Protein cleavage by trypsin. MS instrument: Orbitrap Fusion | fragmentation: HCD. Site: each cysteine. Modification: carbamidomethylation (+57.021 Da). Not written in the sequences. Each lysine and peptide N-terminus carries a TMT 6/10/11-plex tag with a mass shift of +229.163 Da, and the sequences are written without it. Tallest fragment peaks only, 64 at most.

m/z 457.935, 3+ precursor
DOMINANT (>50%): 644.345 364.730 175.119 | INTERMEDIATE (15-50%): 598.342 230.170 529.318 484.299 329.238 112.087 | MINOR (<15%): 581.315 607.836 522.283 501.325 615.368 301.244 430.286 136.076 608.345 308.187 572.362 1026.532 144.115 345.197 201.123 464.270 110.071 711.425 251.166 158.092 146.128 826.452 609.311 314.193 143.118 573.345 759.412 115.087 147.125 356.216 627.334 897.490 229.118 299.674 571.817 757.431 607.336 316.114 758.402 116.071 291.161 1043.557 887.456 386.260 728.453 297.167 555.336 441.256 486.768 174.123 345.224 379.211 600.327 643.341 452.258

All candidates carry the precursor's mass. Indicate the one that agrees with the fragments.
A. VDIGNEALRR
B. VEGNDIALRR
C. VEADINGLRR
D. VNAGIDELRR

Candidate C. Matched b and y ions: 5 for A, 4 for B, 13 for C and 5 for D.

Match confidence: confident
Peak annotations: y1 = 175.119, y4 = 501.325, y4²⁺ = 251.166, y5 = 615.368, y5²⁺ = 308.187, y6 = 728.453, y6²⁺ = 364.730, y9 = 1043.557, y9²⁺ = 522.283, b1 = 329.238, b3 = 529.318, b4 = 644.345, b5 = 757.431, y1-NH3 = 158.092, y2-NH3 = 314.193, y4-NH3 = 484.299, y5-NH3 = 598.342, y5-NH3²⁺ = 299.674, y6-NH3 = 711.425, y6-NH3²⁺ = 356.216, y7-NH3 = 826.452, y8-NH3 = 897.490, y9-NH3 = 1026.532, a1 = 301.244, a2 = 430.286, precursor-NH3³⁺ = 452.258, DI-CO internal = 201.123, DI internal = 229.118, EAD internal = 316.114, NGLR internal = 441.256, immonium R-NH3 = 112.087, cleaved tag = 230.170